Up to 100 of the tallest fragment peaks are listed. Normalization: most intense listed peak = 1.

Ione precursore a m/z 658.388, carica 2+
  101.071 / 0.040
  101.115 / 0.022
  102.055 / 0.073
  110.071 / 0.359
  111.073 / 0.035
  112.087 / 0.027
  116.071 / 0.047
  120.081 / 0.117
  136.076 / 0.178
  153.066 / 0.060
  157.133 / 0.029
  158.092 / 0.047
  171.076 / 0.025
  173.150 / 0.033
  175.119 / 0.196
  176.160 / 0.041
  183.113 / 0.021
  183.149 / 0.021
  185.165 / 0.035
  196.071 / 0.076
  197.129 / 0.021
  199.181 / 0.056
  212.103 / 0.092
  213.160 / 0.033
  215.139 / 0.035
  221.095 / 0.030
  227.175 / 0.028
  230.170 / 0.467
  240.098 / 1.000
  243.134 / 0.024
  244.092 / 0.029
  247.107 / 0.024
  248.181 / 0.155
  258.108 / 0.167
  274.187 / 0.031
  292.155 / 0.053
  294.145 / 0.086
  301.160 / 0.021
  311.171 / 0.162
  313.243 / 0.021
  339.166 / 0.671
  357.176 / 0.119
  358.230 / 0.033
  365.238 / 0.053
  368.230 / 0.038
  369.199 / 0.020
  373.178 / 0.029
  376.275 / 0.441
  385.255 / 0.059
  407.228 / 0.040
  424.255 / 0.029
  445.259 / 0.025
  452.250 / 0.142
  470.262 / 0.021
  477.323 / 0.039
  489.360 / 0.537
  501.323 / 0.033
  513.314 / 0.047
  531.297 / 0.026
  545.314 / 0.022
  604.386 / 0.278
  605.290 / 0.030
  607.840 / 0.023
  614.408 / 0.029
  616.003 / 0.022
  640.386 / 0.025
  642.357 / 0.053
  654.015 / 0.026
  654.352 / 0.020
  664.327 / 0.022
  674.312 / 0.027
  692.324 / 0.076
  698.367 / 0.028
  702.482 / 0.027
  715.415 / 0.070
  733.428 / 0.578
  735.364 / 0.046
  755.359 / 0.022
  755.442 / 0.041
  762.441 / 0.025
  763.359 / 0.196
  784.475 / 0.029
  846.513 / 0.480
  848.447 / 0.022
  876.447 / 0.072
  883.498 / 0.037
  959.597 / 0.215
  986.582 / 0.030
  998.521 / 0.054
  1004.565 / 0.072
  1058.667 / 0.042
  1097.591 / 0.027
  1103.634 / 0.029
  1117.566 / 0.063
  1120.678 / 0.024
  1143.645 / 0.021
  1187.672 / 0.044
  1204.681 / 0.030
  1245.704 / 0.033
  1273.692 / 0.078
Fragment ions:
y1 +K(tmt)	376.275
y2 +L	489.360
y3 +D	604.386
y4 +E	733.428
y5 +I	846.513
y6 +L	959.597
y7 +V	1058.667
b2 +(ac)-TN	258.108
b3 +V	357.176
b4 +L	470.262
y4-H2O	715.415
b2-H2O	240.098
b3-H2O	339.166
b4-H2O	452.250
a1	116.071
int. VL-CO	185.165
int. LI-CO	199.181
int. VL	213.160
int. IE-CO	215.139
int. LI	227.175
int. IE	243.134
Imm-E	102.055
tag ion	230.170
Candidate: (ac)-TNVLIEDLK(tmt)
Confidence in the match: secure
Modified residues: acetylation on the N-terminus and a TMT 6/10/11-plex tag on K9; Molecular formula: C56[13C]4H103N12[15N]O19; Monoisotopic mass: 1314.7598 Da; Backbone bonds with an ion: 7 of 8; Protein match: Tyrosine--tRNA ligase (tyrS, Q99TD5); Residues: 2-10; Species: Staphylococcus aureus

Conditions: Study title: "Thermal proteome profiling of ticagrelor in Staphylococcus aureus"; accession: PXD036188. Sample: Staphylococcus aureus. The sample: tmt mix: ticagrelor doses and temperatures (2D thermal proteome profiling). Protein cleavage by trypsin. MS instrument: Q Exactive.